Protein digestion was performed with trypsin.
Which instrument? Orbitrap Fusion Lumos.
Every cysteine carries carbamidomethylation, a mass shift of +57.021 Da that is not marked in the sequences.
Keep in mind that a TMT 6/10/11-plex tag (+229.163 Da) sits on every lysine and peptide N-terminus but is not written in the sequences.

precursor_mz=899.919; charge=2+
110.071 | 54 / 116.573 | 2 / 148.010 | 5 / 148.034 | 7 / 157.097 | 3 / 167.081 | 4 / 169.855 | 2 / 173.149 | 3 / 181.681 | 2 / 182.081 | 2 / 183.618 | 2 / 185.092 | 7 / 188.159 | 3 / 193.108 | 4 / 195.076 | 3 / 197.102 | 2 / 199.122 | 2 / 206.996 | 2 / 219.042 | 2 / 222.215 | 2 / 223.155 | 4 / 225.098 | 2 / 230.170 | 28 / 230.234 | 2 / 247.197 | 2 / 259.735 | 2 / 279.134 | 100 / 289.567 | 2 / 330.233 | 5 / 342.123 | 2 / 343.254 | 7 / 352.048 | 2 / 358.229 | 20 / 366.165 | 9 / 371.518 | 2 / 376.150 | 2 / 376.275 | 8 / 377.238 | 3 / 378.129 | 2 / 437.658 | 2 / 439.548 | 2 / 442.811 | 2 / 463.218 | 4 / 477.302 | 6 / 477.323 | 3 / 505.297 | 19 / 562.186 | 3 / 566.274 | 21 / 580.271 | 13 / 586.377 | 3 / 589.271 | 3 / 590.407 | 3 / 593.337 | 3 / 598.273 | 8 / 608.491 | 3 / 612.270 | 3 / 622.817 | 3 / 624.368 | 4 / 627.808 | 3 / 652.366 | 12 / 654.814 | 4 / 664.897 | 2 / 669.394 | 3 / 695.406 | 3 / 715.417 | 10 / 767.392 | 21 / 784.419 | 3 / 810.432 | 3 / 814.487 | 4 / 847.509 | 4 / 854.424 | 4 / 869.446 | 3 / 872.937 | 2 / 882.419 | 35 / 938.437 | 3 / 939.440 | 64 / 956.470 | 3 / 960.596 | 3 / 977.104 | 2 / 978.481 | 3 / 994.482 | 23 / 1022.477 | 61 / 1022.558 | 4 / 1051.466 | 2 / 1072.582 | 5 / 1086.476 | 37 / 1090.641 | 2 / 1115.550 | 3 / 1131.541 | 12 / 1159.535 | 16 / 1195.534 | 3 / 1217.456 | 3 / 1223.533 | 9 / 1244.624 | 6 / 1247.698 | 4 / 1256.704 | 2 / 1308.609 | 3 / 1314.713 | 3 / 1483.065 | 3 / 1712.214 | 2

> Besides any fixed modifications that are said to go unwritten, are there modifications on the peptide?
Yes (oxidation on M7).

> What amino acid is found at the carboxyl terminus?
Y, tyrosine.

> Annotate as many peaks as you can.
y1 +Y	182.08
y2 +P	279.13
y3 +S	366.17
y4 +P	463.22
b1 +Q	358.23
b2 +F	505.30
b3 +F	652.37
b4 +D	767.39
b5 +D	882.42
b6 +G	939.44
b7 +M(+15.99)	1086.48
b8 +H	1223.53
b8++	612.27
b7-CH4SO	1022.48
b8-CH4SO	1159.54
a1	330.23
a2	477.30
a3	624.37
a5	854.42
a8	1195.53
internal PS-CO	157.10
internal PS-H2O	167.08
internal PS	185.09
internal GM(+15.99)H	342.12
internal FDD	378.13
immonium H	110.07
intact tag	230.17

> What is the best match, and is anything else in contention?
QFFDDGM(+15.99)HLPSPY
Probability: 99%

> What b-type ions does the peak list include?
b1, b2, b3, b4, b5, b6, b7 and b8.